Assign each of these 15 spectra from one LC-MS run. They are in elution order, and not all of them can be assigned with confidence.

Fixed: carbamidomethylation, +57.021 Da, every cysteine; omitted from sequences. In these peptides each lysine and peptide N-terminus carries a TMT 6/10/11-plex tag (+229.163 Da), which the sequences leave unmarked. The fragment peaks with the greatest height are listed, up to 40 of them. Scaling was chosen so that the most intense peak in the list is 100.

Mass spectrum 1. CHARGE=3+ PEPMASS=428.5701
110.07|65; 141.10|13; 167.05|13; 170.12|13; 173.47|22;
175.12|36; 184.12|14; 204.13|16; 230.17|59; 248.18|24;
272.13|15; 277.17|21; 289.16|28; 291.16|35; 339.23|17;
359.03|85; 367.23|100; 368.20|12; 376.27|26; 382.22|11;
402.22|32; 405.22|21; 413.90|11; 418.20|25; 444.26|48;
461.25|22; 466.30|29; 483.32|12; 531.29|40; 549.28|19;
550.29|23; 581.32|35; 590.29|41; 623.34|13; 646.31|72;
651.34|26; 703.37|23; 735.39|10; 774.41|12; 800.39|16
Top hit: VN[+0.9840]HLEATNR
P(correct): 0.90
Mass error: +4.1 ppm | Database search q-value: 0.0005 | From protein: E3 ubiquitin protein ligase (CTHT_0025710, G0S619)
What each peak is:
  110.07 imm. H
  230.17 tag ion
  444.26 b2
  590.29 y5
  175.12 y1
  581.32 b3
  291.16 b3(2+)
  289.16 y2
  703.37 y6
  461.25 y4
  272.13 y2-NH3

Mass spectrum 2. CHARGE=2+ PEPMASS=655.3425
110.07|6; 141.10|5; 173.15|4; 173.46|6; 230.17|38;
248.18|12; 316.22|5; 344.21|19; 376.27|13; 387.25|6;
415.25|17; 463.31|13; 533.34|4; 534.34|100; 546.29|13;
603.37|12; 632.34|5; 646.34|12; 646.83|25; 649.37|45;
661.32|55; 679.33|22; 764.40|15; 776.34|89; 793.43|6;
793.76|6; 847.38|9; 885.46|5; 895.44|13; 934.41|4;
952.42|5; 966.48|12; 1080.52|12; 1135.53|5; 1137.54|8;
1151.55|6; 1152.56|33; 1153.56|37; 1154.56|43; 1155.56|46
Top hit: NAMDN[+0.9840]ASK
P(correct): 0.99
Mass error: -3.4 ppm | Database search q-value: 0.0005 | From protein: ATP synthase subunit gamma (CTHT_0057740, G0SCM3)
What each peak is:
  534.34 y3
  776.34 b5
  661.32 b4
  649.37 y4
  230.17 tag ion
  646.83 p-NH3(2+)
  344.21 b1
  415.25 b2
  764.40 y5
  546.29 b3
  376.27 y1
  463.31 y2
  895.44 y6
  966.48 y7
  646.34 p-H2O(2+)
  847.38 b6
  387.25 a2
  632.34 y4-NH3
  316.22 a1
  934.41 b7

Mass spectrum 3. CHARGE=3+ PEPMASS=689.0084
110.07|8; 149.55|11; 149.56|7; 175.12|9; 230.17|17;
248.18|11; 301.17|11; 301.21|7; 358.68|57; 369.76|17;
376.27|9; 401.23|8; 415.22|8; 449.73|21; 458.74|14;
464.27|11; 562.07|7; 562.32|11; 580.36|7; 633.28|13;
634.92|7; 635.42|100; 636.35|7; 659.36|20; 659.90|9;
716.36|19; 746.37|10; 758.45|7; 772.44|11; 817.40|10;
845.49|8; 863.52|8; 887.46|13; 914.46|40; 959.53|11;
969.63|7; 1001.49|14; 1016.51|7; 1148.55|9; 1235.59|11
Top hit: AYHDISFSPAIAEEER at M+1
P(correct): 0.90
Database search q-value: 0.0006 | From protein: COP9 signalosome complex subunit 4 (CTHT_0003680, G0RZP3)
What each peak is:
  358.68 b4(2+)
  914.46 y8
  449.73 b6-H2O(2+)
  716.36 b4
  230.17 tag ion
  1001.49 y9
  458.74 b6(2+)
  633.28 y5
  1235.59 y11
  301.17 b3(2+)
  464.27 b2
  817.40 y7
  746.37 y6
  175.12 y1
  1148.55 y10
  415.22 b5(2+)
  110.07 imm. H
  301.21 b1

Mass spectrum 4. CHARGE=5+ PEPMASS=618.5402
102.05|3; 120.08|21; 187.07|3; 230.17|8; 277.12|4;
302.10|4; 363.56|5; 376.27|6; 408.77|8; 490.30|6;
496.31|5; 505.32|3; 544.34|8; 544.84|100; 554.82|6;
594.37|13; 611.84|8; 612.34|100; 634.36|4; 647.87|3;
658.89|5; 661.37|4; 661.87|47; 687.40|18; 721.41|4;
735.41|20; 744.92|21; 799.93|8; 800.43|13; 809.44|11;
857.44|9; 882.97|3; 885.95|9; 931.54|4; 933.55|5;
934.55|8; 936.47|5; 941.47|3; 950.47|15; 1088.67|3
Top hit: AASKYEDVFEDGEVPKEEK at M+2
P(correct): 0.99
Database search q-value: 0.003 | From protein: Pyruvate carboxylase (CTHT_0073000, G0SHQ5)
What each peak is:
  544.84 y5(2+)
  612.34 b7(2+)
  661.87 b8(2+)
  120.08 imm. F
  744.92 y9(2+)
  735.41 b9(2+)
  687.40 y8(2+)
  950.47 b13(2+)
  594.37 y6(2+)
  800.43 y10-H2O(2+)
  809.44 y10(2+)
  885.95 b12(2+)
  857.44 b11(2+)
  799.93 b10(2+)
  408.77 b4(2+)
  230.17 tag ion
  554.82 b6(2+)
  376.27 y1
  490.30 b5(2+)
  363.56 y5(3+)
  658.89 y7(2+)
  496.31 y4(2+)
  302.10 int. EDG
  634.36 y3
  277.12 int. FE
  882.97 y11(2+)
  505.32 y2
  941.47 b13-H2O(2+)
  102.05 imm. E
  1088.67 y5
  187.07 int. GE

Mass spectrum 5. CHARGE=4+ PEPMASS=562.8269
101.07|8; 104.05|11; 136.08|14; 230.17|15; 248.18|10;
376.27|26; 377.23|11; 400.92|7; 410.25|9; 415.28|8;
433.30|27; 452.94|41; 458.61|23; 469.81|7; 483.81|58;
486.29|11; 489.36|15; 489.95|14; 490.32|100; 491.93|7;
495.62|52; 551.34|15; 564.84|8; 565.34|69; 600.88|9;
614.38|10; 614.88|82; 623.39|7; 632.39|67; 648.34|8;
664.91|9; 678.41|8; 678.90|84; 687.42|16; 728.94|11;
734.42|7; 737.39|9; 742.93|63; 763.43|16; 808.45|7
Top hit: KLEHYVQQMAAGGK at M+1
P(correct): 0.99
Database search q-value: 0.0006 | From protein: Fatty acid synthase subunit alpha (CTHT_0037740, G0S866)
What each peak is:
  490.32 y3
  678.90 b7(2+)
  614.88 b6(2+)
  565.34 b5(2+)
  632.39 y5
  742.93 b8(2+)
  483.81 b4(2+)
  495.62 b8(3+)
  452.94 b7(3+)
  433.30 y2
  376.27 y1
  763.43 y6
  230.17 tag ion
  136.08 imm. Y
  377.23 b5(3+)
  104.05 imm. M
  410.25 b6(3+)
  101.07 imm. Q
  415.28 b3(2+)
  808.45 b9(2+)
  734.42 b8-NH3(2+)

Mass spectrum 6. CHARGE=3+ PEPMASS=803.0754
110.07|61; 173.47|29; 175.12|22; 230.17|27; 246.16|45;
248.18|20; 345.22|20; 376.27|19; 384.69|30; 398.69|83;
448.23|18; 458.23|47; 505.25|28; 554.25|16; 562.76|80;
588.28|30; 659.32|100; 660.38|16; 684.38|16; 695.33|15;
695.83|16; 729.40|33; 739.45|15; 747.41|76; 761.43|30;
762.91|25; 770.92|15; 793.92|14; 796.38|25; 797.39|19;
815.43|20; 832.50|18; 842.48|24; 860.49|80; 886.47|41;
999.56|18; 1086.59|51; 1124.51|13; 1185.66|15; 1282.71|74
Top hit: DGGEAHVNDPVSIANLQDAVR at M+1
P(correct): 0.99
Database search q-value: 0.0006 | From protein: Glutamate synthase [NADH] (CTHT_0008270, G0S005)
What each peak is:
  659.32 b5
  398.69 b6(2+)
  562.76 b9(2+)
  1282.71 y12
  110.07 imm. H
  1086.59 y10
  886.47 y8
  588.28 b4
  505.25 b8(2+)
  230.17 tag ion
  796.38 b6
  175.12 y1
  815.43 y7
  345.22 y3
  999.56 y9
  448.23 b7(2+)
  554.25 b9-NH3(2+)
  695.83 b12-H2O(2+) isotope
  695.33 b12-H2O(2+)
  1185.66 y11
  1124.51 b9

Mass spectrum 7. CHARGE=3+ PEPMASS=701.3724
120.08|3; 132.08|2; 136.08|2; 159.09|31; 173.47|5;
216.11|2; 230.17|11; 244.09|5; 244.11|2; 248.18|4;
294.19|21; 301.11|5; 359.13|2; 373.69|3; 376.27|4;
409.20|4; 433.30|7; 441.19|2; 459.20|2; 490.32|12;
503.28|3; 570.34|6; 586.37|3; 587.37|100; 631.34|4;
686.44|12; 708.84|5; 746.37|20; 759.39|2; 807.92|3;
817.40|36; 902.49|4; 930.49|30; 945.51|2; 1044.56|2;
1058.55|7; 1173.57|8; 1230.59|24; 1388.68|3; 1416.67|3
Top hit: unassigned

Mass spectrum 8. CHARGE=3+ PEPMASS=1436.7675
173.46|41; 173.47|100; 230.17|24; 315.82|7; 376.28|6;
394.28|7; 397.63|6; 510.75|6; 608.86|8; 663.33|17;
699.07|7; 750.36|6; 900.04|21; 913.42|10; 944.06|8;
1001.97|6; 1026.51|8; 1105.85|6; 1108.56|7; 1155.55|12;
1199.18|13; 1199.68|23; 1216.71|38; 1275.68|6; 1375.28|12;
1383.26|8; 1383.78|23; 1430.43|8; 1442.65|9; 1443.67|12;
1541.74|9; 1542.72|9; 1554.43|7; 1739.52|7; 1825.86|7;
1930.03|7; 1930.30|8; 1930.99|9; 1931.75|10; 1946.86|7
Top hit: NGFDSYIESEAVPSALPTAQNSPQKPPLGLYAEK at M+2
P(correct): 0.85
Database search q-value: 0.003 | From protein: homogentisate 1,2-dioxygenase (CTHT_0044520, G0S946)
What each peak is:
  1216.71 y9
  230.17 tag ion
  1199.68 y9-NH3
  900.04 y12(2+)
  663.33 b4
  1199.18 y18(2+)
  1155.55 b8
  913.42 b6
  1442.65 b11
  1541.74 b12
  1430.43 p-NH3(3+)
  608.86 y9(2+)
  1026.51 b7
  376.28 y1
  750.36 b5

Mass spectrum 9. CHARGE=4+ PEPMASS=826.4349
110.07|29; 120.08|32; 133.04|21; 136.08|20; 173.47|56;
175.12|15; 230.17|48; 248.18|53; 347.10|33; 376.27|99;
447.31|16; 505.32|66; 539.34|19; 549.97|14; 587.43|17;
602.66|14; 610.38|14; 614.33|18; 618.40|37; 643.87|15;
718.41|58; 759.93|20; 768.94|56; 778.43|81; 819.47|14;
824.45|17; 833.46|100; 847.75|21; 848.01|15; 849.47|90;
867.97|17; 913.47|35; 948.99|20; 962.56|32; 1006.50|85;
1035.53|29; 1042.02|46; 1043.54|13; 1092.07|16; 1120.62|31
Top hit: KPSLFTSSETECADAVSALACLEK at M+1
P(correct): 0.99
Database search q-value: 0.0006 | From protein: 1-phosphatidylinositol 4-kinase (CTHT_0010250, G0S0J6)
What each peak is:
  833.46 b11(2+)
  376.27 y1
  849.47 y5
  1006.50 b14(2+)
  778.43 y4
  505.32 y2
  718.41 b9(2+)
  768.94 b10(2+)
  230.17 tag ion
  1042.02 b15(2+)
  618.40 y3
  913.47 b12(2+)
  347.10 int. CAD
  962.56 y6
  120.08 imm. F
  1120.62 y8
  133.04 imm. C(cam)
  948.99 b13(2+)
  759.93 b10-H2O(2+)
  824.45 b11-H2O(2+)
  587.43 b1
  610.38 b7(2+)

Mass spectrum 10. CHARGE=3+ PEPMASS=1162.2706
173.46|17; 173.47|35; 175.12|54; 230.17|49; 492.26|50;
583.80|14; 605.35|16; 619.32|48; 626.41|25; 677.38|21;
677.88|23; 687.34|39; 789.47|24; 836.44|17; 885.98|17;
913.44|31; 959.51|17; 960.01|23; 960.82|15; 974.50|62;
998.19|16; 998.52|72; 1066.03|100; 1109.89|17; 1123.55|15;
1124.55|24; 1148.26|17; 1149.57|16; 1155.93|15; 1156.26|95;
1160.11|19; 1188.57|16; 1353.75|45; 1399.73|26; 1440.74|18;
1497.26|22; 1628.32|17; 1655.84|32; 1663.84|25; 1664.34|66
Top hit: FDIFKEDGFNVFLSEAPRPEGAPASER at M+1
P(correct): 0.90
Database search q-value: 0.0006 | From protein: Putative mitochondrial outer membrane beta-barrel protein (CTHT_0046540, G0S9N6)
What each peak is:
  1066.03 y20(2+)
  1156.26 p-NH3(3+)
  998.52 y25(3+) isotope
  175.12 y1
  492.26 b2
  230.17 tag ion
  619.32 y12(2+)
  1353.75 b7
  687.34 y7
  913.44 y9
  960.01 b12(2+) isotope
  677.38 b7(2+)
  885.98 b11(2+)
  959.51 b12(2+)
  836.44 b10(2+)
  605.35 b3
  998.19 y25(3+)
  1149.57 y11-NH3
  1123.55 y21(2+)
  1155.93 p-H2O(3+)
  583.80 y11(2+)

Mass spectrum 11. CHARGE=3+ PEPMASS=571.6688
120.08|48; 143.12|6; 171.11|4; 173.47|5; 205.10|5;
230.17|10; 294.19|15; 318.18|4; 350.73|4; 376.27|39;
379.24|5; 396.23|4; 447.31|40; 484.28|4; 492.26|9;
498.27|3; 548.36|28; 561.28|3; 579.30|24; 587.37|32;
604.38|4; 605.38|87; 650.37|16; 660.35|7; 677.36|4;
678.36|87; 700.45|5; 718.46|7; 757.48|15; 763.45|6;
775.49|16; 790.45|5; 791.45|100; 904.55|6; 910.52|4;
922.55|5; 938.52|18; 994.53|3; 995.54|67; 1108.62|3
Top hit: FN[+0.9840]SVLFGLGTAK
P(correct): 0.98
Mass error: -4.0 ppm | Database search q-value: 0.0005 | From protein: Glutathione S-transferase-like protein (CTHT_0011210, G0S0T9)
What each peak is:
  791.45 b5
  678.36 b4
  605.38 y4
  995.54 b7
  120.08 imm. F
  447.31 y2
  376.27 y1
  587.37 y4-H2O
  548.36 y3
  579.30 b3
  938.52 b6
  775.49 y6
  650.37 a4
  294.19 y4-H2O(2+)
  757.48 y6-H2O
  230.17 tag ion
  492.26 b2
  660.35 b4-H2O
  718.46 y5
  763.45 a5
  904.55 y7-H2O
  143.12 int. GL-CO
  379.24 y6-H2O(2+)
  205.10 int. FG
  700.45 y5-H2O
  922.55 y7
  350.73 y5-H2O(2+)
  171.11 int. GL
  318.18 int. LFG
  910.52 a6
  561.28 b3-H2O
  1108.62 b8

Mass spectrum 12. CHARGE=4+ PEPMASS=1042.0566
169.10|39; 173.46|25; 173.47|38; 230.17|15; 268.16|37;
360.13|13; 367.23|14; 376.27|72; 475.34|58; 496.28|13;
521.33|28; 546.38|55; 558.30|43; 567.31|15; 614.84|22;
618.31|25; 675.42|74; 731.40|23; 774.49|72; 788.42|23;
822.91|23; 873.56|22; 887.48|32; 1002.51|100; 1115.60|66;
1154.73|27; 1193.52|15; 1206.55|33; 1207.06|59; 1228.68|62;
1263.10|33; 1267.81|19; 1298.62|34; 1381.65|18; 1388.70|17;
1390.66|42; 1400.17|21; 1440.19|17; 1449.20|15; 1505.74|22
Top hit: CLDLGVDIICAQGGEGGGHTGDIATTVLIPAVVEAVK at M+1
P(correct): 0.99
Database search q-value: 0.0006 | From protein: 2-nitropropane dioxygenase-like protein (CTHT_0038630, G0S8M6)
What each peak is:
  1002.51 b7
  675.42 y4
  376.27 y1
  774.49 y5
  1115.60 b8
  1228.68 b9
  1207.06 b22(2+) isotope
  475.34 y2
  546.38 y3
  1390.66 b26-H2O(2+)
  169.10 int. PA
  268.16 int. PAV
  1298.62 b24(2+)
  1263.10 b23(2+)
  1206.55 b22(2+)
  887.48 b6
  521.33 y8(2+)
  1154.73 y9
  618.31 b3
  788.42 b5
  731.40 b4
  873.56 y6
  1505.74 b28(2+)
  1267.81 y10
  1388.70 b10
  1440.19 b27-H2O(2+)
  1449.20 b27(2+)
  230.17 tag ion
  567.31 int. PAVVEA
  367.23 int. PAVV
  496.28 int. PAVVE
  360.13 int. CAQ

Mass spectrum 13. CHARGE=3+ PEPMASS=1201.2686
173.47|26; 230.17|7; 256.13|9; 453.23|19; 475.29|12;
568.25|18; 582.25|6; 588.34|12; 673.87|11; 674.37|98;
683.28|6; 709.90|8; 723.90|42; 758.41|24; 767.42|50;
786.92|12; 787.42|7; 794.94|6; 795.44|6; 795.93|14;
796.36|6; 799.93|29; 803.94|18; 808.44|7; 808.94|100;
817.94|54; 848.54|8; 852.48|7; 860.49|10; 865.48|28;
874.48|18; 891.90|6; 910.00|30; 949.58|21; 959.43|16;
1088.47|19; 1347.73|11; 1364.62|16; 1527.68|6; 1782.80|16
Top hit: KNFTPEGDVSTIAPGTYYLEYIDDMFR at M+1
P(correct): 0.99
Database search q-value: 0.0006 | From protein: Hydroxymethylglutaryl-CoA synthase (CTHT_0043740, G0S8X1)
What each peak is:
  808.94 b11-H2O(2+)
  674.37 b8(2+)
  817.94 b11(2+)
  767.42 b10(2+)
  723.90 b9(2+)
  910.00 b13(2+)
  865.48 b12-H2O(2+)
  758.41 b10-H2O(2+)
  949.58 b4
  1088.47 y8
  453.23 y3
  568.25 y4
  874.48 b12(2+)
  1364.62 y10
  959.43 y7
  1782.80 y14
  475.29 b4(2+)
  588.34 b6(2+)
  1347.73 b8
  256.13 int. PGT
  848.54 b3
  230.17 tag ion
  1527.68 y11
  683.28 y5
  582.25 int. PGTYY
  796.36 y6
  891.90 y14(2+)

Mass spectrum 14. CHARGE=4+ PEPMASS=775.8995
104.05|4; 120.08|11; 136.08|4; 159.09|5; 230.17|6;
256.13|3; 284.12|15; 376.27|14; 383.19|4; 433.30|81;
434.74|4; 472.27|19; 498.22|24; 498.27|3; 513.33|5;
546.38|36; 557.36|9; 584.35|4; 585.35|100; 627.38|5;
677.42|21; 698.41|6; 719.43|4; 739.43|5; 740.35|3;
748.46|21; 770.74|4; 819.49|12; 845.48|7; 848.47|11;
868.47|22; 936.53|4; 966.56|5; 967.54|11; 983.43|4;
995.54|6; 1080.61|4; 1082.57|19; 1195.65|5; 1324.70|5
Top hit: GGGALPGEVDLEQDW[+15.9949]SYNFAAMLGK at M+1
P(correct): 0.90
From protein: Citrate synthase (CTHT_0010810, G0S0Q0)
What each peak is:
  585.35 b5
  433.30 y2
  546.38 y3
  498.22 int. PGEVD
  868.47 b8
  748.46 y5
  677.42 y4
  472.27 b4
  1082.57 b10
  284.12 int. PGE
  376.27 y1
  819.49 y6
  120.08 imm. F
  967.54 b9
  557.36 a5
  230.17 tag ion
  159.09 imm. W
  739.43 b7
  1324.70 b12
  1195.65 b11
  966.56 y7
  104.05 imm. M
  136.08 imm. Y
  1080.61 y8
  383.19 int. PGEV

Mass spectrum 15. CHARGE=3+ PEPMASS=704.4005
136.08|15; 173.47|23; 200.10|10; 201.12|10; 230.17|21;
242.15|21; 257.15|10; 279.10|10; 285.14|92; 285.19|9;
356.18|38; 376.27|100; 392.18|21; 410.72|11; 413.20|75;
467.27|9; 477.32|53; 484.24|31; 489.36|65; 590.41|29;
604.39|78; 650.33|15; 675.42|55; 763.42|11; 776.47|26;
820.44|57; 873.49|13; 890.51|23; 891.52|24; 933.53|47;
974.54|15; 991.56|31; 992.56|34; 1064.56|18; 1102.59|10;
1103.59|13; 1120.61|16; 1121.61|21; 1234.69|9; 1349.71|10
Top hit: ADAYIGIMIDDLITK at M+1
P(correct): 0.99
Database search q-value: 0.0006 | From protein: tRNA uridine 5-carboxymethylaminomethyl modification enzyme C-terminal subdomain domain-containing protein (CTHT_0023580, G0S501)
What each peak is:
  376.27 y1
  820.44 b6
  477.32 y2
  933.53 b7
  590.41 y3
  230.17 tag ion
  1064.56 b8
  650.33 b4
  136.08 imm. Y
  763.42 b5

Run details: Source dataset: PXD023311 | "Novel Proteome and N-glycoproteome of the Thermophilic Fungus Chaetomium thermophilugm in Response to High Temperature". Material from Thermochaetoides thermophila was analysed. The sample: strain: CGMCC 3.17990; material: mycelium; medium: CCM medium; time: 3 days growth; temperature: 30, 50 and 55 °C mixed in one TMT set; fraction: 6. Digested with trypsin. Measured on Q Exactive Plus (HCD).